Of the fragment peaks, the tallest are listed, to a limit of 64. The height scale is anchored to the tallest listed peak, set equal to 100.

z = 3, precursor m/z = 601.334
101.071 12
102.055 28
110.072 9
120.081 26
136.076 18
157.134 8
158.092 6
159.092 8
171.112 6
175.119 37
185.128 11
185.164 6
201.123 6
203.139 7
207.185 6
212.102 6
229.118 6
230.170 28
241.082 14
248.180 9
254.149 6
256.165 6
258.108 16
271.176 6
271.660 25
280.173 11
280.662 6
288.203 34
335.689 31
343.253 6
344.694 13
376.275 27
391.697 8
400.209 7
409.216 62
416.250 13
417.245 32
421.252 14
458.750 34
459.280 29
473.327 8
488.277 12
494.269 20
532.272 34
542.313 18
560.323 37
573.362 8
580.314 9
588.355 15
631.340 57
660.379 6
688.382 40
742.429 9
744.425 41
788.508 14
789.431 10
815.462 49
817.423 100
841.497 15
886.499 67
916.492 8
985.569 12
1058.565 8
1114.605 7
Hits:
- [+229.1629]-TGATQEVAALVDELR [0.99]
Elemental formula: C74[13C]4H133N20[15N]O27
Explained intensity: 61%
Bonds covered: 12 of 14
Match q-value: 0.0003
Stretches of unproven order: T1-A3
Fragment ions: y(1)+ at 175.12; y(2)+ at 288.20; y(3)+ at 417.25; y(4)+ at 532.27; y(5)+ at 631.34; y(6)+ at 744.43; y(7)+ at 815.46; y(8)+ at 886.50; y(9)+ at 985.57; y(10)+ at 1114.61; b(3)+ at 459.28; b(4)+ at 560.32; b(5)+ at 688.38; b(6)+ at 817.42; b(7)+ at 916.49; b(9)+ at 1058.57; y(1)-NH3+ at 158.09; y(2)-NH3+ at 271.18; b(4)-H2O+ at 542.31; a(6)+ at 789.43; internal-AL-CO at 157.13; internal-VA at 171.11; internal-AL at 185.13; internal-EV-CO at 201.12; internal-EV at 229.12; internal-AAL at 256.17; internal-QE at 258.11; imm(Q) at 101.07; imm(E) at 102.06; tag ion at 230.17

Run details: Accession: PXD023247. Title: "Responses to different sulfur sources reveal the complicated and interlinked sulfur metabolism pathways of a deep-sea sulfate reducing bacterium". Sample from Oceanidesulfovibrio marinus. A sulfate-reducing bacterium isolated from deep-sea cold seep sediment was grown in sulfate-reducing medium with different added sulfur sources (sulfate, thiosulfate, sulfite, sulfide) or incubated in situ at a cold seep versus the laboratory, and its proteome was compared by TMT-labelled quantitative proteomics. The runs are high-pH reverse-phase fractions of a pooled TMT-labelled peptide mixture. Sample conditions: run type: fraction series; strain: CS1; material: cells. Cleaved with trypsin. Fragmentation by HCD; spectra measured on Q Exactive Plus.